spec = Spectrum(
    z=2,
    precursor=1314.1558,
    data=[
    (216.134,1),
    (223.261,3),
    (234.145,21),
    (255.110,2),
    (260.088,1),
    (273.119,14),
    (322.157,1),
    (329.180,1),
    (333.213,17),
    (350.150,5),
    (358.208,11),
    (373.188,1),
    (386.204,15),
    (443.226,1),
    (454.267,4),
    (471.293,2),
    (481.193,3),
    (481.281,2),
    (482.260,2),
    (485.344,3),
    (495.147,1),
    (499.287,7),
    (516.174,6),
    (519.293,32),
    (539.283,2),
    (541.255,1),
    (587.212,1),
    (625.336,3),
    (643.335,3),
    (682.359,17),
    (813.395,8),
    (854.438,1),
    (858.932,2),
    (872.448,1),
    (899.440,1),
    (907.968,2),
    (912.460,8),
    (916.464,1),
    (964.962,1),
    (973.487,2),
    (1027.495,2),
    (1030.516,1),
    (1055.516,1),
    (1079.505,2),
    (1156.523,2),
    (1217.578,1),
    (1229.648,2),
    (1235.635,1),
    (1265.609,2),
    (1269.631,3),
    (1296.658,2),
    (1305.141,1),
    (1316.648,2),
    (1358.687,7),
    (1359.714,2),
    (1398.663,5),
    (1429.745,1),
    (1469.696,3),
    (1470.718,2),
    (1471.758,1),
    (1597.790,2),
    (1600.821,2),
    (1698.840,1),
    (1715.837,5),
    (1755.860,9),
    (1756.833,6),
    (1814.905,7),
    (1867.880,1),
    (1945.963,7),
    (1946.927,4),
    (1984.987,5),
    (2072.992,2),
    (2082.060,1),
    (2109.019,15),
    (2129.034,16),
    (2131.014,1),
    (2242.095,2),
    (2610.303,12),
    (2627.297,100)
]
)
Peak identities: 216.134: y2-H2O+; 234.145: y2+; 255.110: b3-H2O+; 273.119: b3+; 322.157: int YW-CO; 329.180: int TNL; 333.213: y3+; 350.150: int YW; 358.208: a4+; 373.188: int WVS; 386.204: b4+; 471.293: a5+; 481.193: int MYW; 481.281: b5-H2O+; 482.260: b5-NH3+; 499.287: b5+; 519.293: y4+; 539.283: b6-NH3+; 625.336: b7-H2O+; 643.335: b7+; 682.359: y5+; 813.395: y6+; 854.438: b9-H2O+; 872.448: b9+; 899.440: b18-NH3++; 907.968: b18++; 912.460: y7+; 964.962: b19-NH3++; 973.487: b19++; 1027.495: y8+; 1030.516: b11+; 1156.523: y9+; 1229.648: b13+; 1269.631: y10+; 1305.141: parent-H2O++; 1358.687: b14+; 1398.663: y11+; 1469.696: y12+; 1471.758: b15+; 1597.790: y13+; 1600.821: b16+; 1698.840: y14+; 1715.837: b17+; 1755.860: y15+; 1814.905: b18+; 1945.963: b19+; 1984.987: y17+; 2109.019: b20+; 2129.034: y19+; 2242.095: y20+; 2627.297: parent+
Leading candidate: GTNLLGSTQGTKAELEDVMYWVSK [99%]
Modifications: none
Chemical formula: C115H183N29O39S
Theoretical neutral mass: 2626.2949 Da
Precursor mass error: +0.8 ppm
Intensity explained: 85%
Cleavages seen: 18 of 23
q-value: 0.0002
Protein match: Putative NAD-dependent alcohol dehydrogenase (adh4, A0A060HUC6)
Position in protein: 290-313
Measured neutral mass: 2626.297 Da

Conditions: Species of origin: Nitrososphaera viennensis EN76. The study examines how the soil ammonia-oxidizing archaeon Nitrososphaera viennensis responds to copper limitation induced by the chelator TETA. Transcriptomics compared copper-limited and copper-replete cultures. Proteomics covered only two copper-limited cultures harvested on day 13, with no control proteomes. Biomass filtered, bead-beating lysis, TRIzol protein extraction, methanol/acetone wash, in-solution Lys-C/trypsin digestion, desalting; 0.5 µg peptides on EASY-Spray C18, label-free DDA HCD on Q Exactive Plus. The sample: strain: EN76; material: cells; treatment: copper limitation (TETA chelator); time: 13 days; extract: TRIzol protein extract. Digestion enzyme: trypsin. Which instrument? Q Exactive Plus. Note that fragments of known charge are reported as if singly charged.